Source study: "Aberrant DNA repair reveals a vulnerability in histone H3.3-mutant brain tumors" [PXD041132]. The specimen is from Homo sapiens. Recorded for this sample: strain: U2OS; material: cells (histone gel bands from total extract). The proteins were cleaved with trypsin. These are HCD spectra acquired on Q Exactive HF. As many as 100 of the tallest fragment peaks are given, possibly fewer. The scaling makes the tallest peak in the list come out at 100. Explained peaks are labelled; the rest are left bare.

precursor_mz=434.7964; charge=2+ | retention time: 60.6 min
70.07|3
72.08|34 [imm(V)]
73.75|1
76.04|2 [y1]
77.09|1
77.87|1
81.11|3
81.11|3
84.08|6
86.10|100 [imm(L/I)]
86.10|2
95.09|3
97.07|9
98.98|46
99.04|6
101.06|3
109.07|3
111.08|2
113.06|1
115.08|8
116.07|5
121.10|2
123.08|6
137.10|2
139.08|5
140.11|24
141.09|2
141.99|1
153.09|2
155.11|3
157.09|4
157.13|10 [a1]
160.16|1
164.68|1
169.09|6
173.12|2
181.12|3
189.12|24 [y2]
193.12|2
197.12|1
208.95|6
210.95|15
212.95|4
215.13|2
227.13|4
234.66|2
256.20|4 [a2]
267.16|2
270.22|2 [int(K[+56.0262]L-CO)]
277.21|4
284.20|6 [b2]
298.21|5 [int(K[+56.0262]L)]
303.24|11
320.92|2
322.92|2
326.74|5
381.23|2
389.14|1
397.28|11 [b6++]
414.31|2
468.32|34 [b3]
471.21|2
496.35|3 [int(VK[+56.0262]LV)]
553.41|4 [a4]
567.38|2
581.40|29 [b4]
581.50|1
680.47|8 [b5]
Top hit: K[+56.0262]VK[+56.0262]LVLG (highly likely)
Chemical formula: C42H77N9O10
Calculated monoisotopic mass: 867.5793 Da
Bond coverage: 5 of 6
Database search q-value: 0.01
From protein: RNA-binding protein 12 (RBM12, Q9NTZ6)
Protein positions: 926-932
Protein's organism: Homo sapiens